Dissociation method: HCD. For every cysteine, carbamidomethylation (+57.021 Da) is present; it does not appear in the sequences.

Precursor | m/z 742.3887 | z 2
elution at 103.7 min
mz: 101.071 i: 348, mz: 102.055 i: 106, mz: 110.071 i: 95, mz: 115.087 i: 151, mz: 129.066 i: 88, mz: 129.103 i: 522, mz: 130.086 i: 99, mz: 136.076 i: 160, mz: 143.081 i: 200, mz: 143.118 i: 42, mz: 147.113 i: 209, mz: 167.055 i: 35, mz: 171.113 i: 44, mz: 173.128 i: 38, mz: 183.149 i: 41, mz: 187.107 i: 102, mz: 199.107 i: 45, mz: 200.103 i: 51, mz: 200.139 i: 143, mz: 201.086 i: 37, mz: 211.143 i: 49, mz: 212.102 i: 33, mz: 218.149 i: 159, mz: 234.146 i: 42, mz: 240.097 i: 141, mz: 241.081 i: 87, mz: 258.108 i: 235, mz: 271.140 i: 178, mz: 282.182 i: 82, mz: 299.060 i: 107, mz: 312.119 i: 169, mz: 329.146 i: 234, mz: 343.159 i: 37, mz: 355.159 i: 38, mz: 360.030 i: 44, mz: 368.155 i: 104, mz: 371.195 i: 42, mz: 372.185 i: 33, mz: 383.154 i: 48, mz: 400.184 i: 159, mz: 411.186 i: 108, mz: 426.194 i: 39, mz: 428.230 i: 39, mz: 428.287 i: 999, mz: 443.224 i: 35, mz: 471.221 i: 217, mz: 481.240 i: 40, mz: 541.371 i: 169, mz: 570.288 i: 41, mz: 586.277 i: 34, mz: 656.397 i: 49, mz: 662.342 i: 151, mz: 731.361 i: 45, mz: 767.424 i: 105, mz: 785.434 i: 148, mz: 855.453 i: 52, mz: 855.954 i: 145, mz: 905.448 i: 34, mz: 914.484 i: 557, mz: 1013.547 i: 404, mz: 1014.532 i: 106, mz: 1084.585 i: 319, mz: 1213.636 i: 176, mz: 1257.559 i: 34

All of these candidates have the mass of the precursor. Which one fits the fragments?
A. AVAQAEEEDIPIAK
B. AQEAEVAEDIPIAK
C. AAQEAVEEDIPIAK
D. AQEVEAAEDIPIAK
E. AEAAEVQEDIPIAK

Choice C (AAQEAVEEDIPIAK).

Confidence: 99%
Explained peaks: Imm-Q at 101.071, Imm-E at 102.055, a2 at 115.087, y1-18 at 129.103, y1-17 at 130.086, b2 at 143.081, AV-28 internal at 143.118, y1 at 147.113, AV internal at 171.113, IP-28 internal at 183.149, AQ internal at 200.103, y2-18 at 200.139, EA internal at 201.086, IP internal at 211.143, y2 at 218.149, QE-18 internal at 240.097, QE internal at 258.108, b3 at 271.140, PIA internal at 282.182, AQE internal at 329.146, a4 at 372.185, b4-17 at 383.154, b4 at 400.184, y4 at 428.287, a5 at 443.224, b5 at 471.221, y5 at 541.371, b6 at 570.288, y6 at 656.397, y12-18^2 at 662.342, y7-18 at 767.424, y7 at 785.434, y8 at 914.484, y9 at 1013.547, y10 at 1084.585, y11 at 1213.636